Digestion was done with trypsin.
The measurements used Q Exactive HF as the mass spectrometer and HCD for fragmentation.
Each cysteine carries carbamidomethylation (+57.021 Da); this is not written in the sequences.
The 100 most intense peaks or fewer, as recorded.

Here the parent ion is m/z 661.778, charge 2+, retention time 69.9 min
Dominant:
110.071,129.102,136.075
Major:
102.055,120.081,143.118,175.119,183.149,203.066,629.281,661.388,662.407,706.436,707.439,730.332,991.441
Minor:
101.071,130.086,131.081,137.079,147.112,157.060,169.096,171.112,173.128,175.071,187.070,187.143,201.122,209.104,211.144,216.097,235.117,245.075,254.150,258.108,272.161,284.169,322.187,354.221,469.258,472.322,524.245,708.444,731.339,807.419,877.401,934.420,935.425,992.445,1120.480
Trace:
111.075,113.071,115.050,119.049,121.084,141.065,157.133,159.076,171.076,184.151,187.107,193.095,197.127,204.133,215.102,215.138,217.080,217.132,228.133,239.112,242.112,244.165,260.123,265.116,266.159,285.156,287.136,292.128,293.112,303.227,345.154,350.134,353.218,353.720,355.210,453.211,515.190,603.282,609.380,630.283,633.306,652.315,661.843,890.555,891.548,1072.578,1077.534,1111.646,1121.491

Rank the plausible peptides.
SDEGGFTCFFR - very high, 99%

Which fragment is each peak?
120.08  imm F
991.44  y8
203.07  b2
730.33  y5
175.12  y1
102.06  imm E
629.28  y4
934.42  y7
175.07  a2
992.45  y8 iso1
877.40  y6
322.19  y2
1120.48  y9
731.34  y5 iso1
469.26  y3
935.43  y7 iso1
1121.49  y9 iso1
630.28  y4 iso1
121.08  imm F iso1

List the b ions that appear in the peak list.
b2.

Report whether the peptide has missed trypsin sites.
No missed cleavages.